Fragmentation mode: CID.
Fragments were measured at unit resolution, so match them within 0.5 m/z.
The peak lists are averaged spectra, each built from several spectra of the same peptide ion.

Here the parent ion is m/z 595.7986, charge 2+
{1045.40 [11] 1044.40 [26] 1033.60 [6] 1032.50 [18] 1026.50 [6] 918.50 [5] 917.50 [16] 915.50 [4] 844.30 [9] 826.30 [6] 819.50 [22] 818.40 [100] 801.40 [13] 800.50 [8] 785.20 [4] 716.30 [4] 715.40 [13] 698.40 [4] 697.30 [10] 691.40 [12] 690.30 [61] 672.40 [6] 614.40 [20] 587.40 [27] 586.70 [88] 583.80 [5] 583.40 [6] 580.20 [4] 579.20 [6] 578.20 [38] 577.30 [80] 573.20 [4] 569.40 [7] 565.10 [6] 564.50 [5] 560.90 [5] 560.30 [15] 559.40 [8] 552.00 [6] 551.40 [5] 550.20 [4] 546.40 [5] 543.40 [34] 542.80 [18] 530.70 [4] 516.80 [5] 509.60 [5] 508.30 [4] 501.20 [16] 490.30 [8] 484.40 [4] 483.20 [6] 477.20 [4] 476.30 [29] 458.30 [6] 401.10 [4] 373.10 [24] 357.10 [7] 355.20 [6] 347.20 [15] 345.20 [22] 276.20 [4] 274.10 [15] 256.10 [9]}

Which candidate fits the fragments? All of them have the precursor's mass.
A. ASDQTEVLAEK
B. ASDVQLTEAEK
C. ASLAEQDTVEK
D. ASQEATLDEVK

Candidate B. Matched b and y fragment ions: 11 for A, 19 for B, 8 for C and 5 for D.

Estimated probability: 99%
Annotation:
b3-H2O: 256.10
b3: 274.10
y2: 276.20
a4: 345.20
y3: 347.20
b4-H2O: 355.20
b4: 373.10
y4-H2O: 458.30
y4: 476.30
y4 13C: 477.20
b5-H2O: 483.20
b5: 501.20
y9²⁺: 516.80
y5-NH3 or y10²⁺: 560.30
y5: 577.30
y5 13C: 578.20
precursor-H2O²⁺: 586.70
b6: 614.40
y6-H2O: 672.40
y6: 690.30
y6 13C: 691.40
b7-H2O: 697.30
b7: 715.40
b7 13C: 716.30
y7-H2O: 800.50
y7-NH3: 801.40
y7: 818.40
y7 13C: 819.50
b8-H2O: 826.30
b8: 844.30
b9: 915.50
y8: 917.50
y8 13C: 918.50
b10-H2O: 1026.50
y9: 1032.50
y9 13C: 1033.60
b10: 1044.40
b10 13C: 1045.40